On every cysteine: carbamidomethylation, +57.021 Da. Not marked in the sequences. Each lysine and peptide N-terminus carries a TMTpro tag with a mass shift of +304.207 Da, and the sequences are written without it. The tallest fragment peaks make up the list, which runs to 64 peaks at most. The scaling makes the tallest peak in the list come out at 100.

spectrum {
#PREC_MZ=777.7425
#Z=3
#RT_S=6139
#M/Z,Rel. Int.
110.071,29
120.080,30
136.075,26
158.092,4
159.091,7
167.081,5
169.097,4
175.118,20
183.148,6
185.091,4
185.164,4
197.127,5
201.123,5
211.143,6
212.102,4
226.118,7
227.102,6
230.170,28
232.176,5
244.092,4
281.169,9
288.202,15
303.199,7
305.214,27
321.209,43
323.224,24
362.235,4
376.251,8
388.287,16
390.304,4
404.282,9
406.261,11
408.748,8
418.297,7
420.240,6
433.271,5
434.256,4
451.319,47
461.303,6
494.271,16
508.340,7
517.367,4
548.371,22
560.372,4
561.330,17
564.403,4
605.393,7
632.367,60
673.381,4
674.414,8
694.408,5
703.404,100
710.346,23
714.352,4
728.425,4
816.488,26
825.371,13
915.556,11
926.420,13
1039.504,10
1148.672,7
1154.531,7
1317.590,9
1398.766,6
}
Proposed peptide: GAQAAIVVYDITN[+0.9840]TDTFAR
Assignment confidence: 0.99
Mods: deamidation on N13; Theoretical neutral mass: 2330.2079 Da; Mass error: -0.9 ppm; Bonds covered: 15 of 18; From protein: Ras-related protein Rab-5C (Rab5c, P35278); Location: 93-111; Stretches of unproven order: T14-D15, T16-A18
Fragment matches: F immonium = 120.080, Y immonium = 136.075, y1-NH3 = 158.092, y1 = 175.118, intact tag = 305.214, b1 = 362.235, b2 = 433.271, y4 = 494.271, b3 = 561.330, b4 = 632.367, b5 = 703.404, y6 = 710.346, b6 = 816.488, y7 = 825.371, b7 = 915.556, y8 = 926.420, y9 = 1039.504, y10 = 1154.531, y11 = 1317.590

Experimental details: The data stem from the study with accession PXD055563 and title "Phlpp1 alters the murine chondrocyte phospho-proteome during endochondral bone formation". Sample organism: Mus musculus. Conditions of this sample: material: chondrocytes; extract: total protein (unenriched); fraction: 10. The sample was digested using trypsin. The instrument was Orbitrap Fusion Lumos.